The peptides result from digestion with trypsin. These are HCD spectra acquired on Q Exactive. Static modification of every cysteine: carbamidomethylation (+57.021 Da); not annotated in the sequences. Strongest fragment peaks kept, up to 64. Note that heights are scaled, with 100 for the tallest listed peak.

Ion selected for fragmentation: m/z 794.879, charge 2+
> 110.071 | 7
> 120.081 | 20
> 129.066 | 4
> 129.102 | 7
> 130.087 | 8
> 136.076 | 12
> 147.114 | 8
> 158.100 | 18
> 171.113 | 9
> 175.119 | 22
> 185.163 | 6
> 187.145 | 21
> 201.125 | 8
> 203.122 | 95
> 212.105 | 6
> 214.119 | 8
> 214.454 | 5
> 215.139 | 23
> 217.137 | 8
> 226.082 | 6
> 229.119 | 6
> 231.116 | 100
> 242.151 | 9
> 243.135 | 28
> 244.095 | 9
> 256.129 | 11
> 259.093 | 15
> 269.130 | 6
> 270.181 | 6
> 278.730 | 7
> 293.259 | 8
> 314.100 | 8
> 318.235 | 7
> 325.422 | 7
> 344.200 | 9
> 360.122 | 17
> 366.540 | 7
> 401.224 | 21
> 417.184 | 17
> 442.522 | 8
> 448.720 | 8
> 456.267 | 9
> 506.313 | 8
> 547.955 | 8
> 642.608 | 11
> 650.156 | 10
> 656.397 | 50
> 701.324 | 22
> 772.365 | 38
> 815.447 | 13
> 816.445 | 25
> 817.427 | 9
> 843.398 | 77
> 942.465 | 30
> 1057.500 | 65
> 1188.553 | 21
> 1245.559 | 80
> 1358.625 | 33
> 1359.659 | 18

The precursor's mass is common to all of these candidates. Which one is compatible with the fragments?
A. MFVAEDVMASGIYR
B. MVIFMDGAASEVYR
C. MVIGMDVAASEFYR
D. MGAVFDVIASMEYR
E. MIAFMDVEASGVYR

C: MVIGMDVAASEFYR.

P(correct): 0.99
Peak identities: 175.119 y1; 701.324 y5; 772.365 y6; 843.398 y7; 942.465 y8; 1057.500 y9; 1188.553 y10; 1245.559 y11; 1358.625 y12; 231.116 b2; 344.200 b3; 401.224 b4; 203.122 a2; 171.113 IG internal; 242.151 VAA internal; 270.181 VIG internal; 417.184 IGMD internal; 120.081 Imm-F; 136.076 Imm-Y